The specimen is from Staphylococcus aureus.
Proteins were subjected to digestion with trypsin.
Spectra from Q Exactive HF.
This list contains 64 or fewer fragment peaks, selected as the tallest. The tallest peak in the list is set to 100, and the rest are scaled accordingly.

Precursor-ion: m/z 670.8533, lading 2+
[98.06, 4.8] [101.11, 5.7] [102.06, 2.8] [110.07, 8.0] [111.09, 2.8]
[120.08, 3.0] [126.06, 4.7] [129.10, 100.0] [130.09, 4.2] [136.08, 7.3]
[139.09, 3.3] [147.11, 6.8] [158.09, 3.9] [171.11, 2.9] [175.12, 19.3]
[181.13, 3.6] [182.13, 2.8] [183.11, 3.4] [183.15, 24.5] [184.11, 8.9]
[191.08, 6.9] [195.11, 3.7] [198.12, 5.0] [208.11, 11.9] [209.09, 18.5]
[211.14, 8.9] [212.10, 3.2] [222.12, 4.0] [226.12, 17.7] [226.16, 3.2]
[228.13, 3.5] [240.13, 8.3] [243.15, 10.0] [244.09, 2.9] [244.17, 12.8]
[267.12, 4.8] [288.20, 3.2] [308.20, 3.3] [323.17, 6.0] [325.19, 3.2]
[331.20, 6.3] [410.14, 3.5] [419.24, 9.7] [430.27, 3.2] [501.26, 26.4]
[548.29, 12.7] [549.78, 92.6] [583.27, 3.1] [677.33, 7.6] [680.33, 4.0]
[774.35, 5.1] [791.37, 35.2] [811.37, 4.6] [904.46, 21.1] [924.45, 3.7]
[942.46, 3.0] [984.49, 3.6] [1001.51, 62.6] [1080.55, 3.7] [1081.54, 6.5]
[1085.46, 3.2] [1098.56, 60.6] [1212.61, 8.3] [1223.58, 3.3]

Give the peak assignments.
y9++ 549.78, y8+ 1001.51, y9+ 1098.56, y6+ 791.37, y8++ 501.26, int(PI-CO) 183.15, y7+ 904.46, y1+ 175.12, b2-NH3+ 226.12, y4+ 548.29, b2+ 243.15, y3+ 419.24, int(PI) 211.14, int(NP-CO) 184.11, y10+ 1212.61, y5+ 677.33, y9-NH3+ 1081.54, b3-NH3+ 323.17, a1+ 101.11, y6-NH3+ 774.35, int(PPINEE) 680.33, y1-NH3+ 158.09, y9-H2O+ 1080.55, int(PP) 195.11, y8-NH3+ 984.49, int(IN) 228.13, int(PPI) 308.20, y2+ 288.20, int(PIN) 325.19, int(NP) 212.10, int(PINEE) 583.27, int(NE) 244.09, E immonium 102.06

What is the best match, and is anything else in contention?
KNPPINEEMLR
Match confidence: confident
Other candidates: none

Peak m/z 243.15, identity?
m/z 243.15: b2+, the first 2 residues (KN), charge 1+.

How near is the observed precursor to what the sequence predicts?
Computed m/z 670.8532, giving +0.2 ppm error.